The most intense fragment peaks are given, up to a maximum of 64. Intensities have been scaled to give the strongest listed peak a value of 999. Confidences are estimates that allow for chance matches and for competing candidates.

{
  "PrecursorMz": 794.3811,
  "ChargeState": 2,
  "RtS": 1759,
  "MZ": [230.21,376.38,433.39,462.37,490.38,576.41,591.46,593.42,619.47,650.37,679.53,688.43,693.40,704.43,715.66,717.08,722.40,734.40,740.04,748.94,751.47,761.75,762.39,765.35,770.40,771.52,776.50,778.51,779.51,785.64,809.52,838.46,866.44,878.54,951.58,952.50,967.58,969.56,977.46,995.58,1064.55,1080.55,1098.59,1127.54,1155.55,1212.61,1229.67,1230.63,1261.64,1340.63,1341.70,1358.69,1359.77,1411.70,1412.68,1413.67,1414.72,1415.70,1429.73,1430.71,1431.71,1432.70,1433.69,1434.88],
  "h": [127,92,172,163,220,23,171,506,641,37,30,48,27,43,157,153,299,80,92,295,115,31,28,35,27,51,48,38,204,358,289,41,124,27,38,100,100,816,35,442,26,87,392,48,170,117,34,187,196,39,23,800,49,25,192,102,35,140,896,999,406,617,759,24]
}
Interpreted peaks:
376.38 → y1
433.39 → y2
462.37 → a2
490.38 → b2
576.41 → y3-NH3
591.46 → a3
593.42 → y3
619.47 → b3
704.43 → y4-H2O
722.40 → y4
751.47 → a4
762.39 → b4-NH3
779.51 → b4
785.64 → precursor-H2O^2
809.52 → y5
838.46 → a5
866.44 → b5
951.58 → y6-H2O
952.50 → y6-NH3
967.58 → a6
969.56 → y6
977.46 → b6-H2O
995.58 → b6
1080.55 → y7-H2O
1098.59 → y7
1127.54 → a7
1155.55 → b7
1212.61 → b8
1261.64 → y8
Assignment: (tmt)-PYEC(cam)SEC(cam)GK(tmt) (fairly confident, 95%)
Modified residues: a TMT 6/10/11-plex tag on the N-terminus, carbamidomethylation on C4, carbamidomethylation on C7 and a TMT 6/10/11-plex tag on K9
Calculated monoisotopic mass: 1586.7475 Da
Precursor error: +0.1 ppm
Share of listed intensity explained: 48%
Observed mass: 1586.748 Da

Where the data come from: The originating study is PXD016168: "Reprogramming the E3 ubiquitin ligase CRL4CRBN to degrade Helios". Sample from Homo sapiens. Sample details: run type: fraction series; strain: Jurkat; material: cells; health: T-cell acute lymphoblastic leukemia cell line; time: 4 hours; tmt channels: vehicle (DMSO) x3, ALV1 1 µM, ALV2 1 µM; fraction: 24. Protease: trypsin. Note that the data were acquired on Orbitrap Fusion Lumos with CID fragmentation. MS2 resolution: low (0.5 m/z tolerance).